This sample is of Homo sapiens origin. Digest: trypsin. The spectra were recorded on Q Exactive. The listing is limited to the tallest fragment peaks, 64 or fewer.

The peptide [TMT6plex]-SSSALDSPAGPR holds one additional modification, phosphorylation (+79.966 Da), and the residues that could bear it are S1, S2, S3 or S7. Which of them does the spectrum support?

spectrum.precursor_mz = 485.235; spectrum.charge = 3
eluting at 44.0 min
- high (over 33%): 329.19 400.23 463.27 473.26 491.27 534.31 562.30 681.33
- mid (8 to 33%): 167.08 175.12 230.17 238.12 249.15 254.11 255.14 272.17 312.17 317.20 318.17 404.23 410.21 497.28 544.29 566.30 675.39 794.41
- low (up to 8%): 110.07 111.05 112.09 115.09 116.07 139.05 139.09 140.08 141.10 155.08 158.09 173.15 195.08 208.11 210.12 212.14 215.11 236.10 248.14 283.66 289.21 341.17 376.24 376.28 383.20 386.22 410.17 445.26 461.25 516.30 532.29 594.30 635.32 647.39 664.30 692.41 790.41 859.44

Supporting ion data: b3 at 491.27, b4 at 562.30 and b5 at 675.39. Fit: S7, not S3. What is seen for b2 at 404.23, b3 at 491.27 and b4 at 562.30 fits S7 and does not fit S2. Evidence: b2 at 404.23, b3 at 491.27 and b4 at 562.30. Fits S7. Does not fit S1. The modified residue is S7: [TMT6plex]-SSSALDS[Phospho]PAGPR.

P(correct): 99%
Assigned peaks: imm. R-NH3 = 112.09 | GP internal = 155.08 | y1-NH3 = 158.09 | y1 = 175.12 | whole tag = 230.17 | y5^2 = 249.15 | y2-NH3 = 255.14 | y2 = 272.17 | y6-H3PO4^2 = 283.66 | a1 = 289.21 | y3-NH3 = 312.17 | b1 = 317.20 | y3 = 329.19 | y7-H3PO4^2 = 341.17 | a2 = 376.24 | y4-NH3 = 383.20 | b2-H2O = 386.22 | y4 = 400.23 | b2 = 404.23 | a3 = 463.27 | b3-H2O = 473.26 | b3 = 491.27 | y5 = 497.28 | a4 = 534.31 | b4-H2O = 544.29 | b4 = 562.30 | y6-H3PO4 = 566.30 | a5 = 647.39 | b5 = 675.39 | y7-H3PO4 = 681.33 | b6 = 790.41 | y8-H3PO4 = 794.41 | b7-H3PO4 = 859.44